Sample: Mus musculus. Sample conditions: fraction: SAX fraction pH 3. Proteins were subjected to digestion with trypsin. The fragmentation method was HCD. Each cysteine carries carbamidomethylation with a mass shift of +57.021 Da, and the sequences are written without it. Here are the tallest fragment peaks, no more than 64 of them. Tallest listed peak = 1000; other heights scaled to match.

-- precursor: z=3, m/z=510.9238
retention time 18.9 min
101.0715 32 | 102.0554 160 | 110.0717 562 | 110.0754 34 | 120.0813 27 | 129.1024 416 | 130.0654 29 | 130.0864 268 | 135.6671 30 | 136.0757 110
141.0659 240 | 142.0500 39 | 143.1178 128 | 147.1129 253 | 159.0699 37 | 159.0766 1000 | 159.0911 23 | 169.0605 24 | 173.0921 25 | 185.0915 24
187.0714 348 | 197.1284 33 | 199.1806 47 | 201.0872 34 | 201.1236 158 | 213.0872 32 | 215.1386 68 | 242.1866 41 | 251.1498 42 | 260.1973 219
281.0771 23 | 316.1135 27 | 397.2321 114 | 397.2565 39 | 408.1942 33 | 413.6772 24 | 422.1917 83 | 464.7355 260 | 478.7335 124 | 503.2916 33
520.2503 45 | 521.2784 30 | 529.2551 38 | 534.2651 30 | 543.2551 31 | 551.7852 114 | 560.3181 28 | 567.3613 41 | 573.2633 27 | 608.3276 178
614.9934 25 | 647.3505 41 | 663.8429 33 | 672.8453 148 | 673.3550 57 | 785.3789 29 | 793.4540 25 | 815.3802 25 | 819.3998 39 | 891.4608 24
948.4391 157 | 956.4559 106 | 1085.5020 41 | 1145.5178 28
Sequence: DAELQEREYHLK [near certain]
Mods: none
Error: +1.4 ppm
Explained intensity: 63%
Bonds covered: 7 of 11
Species: Mus musculus
Order not fixed by the main ion series: D1-A2, Q5-E8
Fragment matches: 147.1129 is y1 +K, 260.1973 is y2 +L, 397.2565 is y3 +H, 560.3181 is y4 +Y, 551.7852 is y8 2+, 608.3276 is y9 2+ +L, 672.8453 is y10 2+ +E, 187.0714 is b2 +DA, 316.1135 is b3 +E, 129.1024 is y1-H2O, 130.0864 is y1-NH3, 242.1866 is y2-H2O, 663.8429 is y10-H2O 2+, 169.0605 is b2-H2O, 159.0766 is a2, 173.0921 is int. AE-CO, 201.0872 is int. AE, 251.1498 is int. HL, 543.2551 is int. QERE, 101.0715 is imm(Q), 102.0554 is imm(E), 110.0717 is imm(H), 136.0757 is imm(Y)